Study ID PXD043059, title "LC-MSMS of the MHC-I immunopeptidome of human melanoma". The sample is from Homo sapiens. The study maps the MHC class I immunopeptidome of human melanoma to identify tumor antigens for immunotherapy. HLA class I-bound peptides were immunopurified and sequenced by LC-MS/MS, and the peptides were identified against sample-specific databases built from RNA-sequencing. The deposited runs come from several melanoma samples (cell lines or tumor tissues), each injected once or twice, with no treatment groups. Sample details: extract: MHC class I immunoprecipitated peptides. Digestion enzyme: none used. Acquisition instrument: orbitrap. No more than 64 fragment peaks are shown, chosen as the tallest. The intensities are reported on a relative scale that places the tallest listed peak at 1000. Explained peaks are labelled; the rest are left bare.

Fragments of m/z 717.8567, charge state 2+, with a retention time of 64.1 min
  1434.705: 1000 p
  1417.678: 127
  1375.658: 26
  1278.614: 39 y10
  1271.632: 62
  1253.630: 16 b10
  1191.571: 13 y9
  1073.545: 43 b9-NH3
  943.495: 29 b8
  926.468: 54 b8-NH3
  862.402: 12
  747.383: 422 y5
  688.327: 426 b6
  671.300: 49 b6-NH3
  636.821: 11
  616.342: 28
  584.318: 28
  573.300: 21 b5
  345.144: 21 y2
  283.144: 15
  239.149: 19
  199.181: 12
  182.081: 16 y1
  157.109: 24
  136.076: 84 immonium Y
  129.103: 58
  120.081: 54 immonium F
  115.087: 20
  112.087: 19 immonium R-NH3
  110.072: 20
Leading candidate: RSLSEDVRFYY
Est. probability: 0.99
Mods: none | Monoisotopic mass: 1433.6939 Da | Precursor error: +3.4 ppm | Explained intensity: 83% | Bonds covered: 7 of 10 | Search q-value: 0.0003